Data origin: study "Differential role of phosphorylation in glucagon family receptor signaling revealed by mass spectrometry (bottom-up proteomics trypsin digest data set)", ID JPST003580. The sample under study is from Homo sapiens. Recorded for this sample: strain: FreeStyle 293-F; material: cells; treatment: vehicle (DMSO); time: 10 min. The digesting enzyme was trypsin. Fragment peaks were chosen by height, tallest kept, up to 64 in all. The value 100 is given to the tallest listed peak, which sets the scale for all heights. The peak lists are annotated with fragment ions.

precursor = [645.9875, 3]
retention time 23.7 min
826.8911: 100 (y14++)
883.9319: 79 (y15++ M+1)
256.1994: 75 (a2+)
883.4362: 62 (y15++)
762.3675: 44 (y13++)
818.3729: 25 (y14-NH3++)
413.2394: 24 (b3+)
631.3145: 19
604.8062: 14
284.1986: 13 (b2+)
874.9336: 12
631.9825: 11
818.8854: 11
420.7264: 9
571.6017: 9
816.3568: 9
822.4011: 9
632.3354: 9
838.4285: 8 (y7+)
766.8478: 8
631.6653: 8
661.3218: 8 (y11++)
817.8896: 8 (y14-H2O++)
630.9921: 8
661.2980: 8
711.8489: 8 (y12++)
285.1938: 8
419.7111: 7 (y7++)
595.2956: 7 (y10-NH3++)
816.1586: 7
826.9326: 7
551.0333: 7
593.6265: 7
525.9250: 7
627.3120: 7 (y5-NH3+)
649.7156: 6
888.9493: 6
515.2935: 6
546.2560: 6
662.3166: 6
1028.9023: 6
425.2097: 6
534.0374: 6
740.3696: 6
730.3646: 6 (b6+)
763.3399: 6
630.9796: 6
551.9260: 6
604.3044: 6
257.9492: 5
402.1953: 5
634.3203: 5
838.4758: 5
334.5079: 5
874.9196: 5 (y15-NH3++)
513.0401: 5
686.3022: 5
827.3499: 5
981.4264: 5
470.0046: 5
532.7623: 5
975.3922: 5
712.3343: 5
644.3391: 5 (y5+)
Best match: (+57.02)-LLETTDRPDGHQNNLR (confidence 0.80)